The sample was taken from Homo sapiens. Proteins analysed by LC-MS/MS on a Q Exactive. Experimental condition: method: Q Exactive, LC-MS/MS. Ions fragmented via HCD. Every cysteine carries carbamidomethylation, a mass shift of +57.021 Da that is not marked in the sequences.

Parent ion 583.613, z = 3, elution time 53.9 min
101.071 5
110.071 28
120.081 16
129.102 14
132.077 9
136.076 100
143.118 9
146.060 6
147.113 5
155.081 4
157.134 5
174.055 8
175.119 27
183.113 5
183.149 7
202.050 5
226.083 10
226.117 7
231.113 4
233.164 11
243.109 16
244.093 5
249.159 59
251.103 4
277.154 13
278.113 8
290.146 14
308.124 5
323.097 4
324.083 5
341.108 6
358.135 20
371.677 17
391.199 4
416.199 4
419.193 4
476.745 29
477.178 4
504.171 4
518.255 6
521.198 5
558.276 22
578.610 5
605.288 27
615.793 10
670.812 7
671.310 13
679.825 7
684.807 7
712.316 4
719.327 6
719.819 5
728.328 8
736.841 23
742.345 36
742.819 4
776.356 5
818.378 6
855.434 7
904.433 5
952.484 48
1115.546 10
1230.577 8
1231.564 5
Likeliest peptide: LYNQDYPIHSVEDR, probability 0.99
Formula: C77H113N21O26
Protein match: Glycine amidinotransferase, mitochondrial (GATM, P50440)
Residues: 222-235
Species: Homo sapiens
What each peak is:
136.076,imm. Y
249.159,a2
952.484,y8
742.345,y6
476.745,y8++
110.071,imm. H
605.288,y5
175.119,y1
736.841,y12++
558.276,y9++
358.135,internal NQD
371.677,y6++
243.109,internal NQ
290.146,y2
671.310,y11-NH3++
277.154,b2
1115.546,y9
615.793,y10++
728.328,y12-NH3++
278.113,internal YN
1230.577,y10
855.434,y7
670.812,y11-H2O++
679.825,y11++
818.378,y13++
518.255,y4
244.093,internal QD
1231.564,b10
101.071,imm. Q
521.198,internal YNQD
419.193,y3
391.199,b3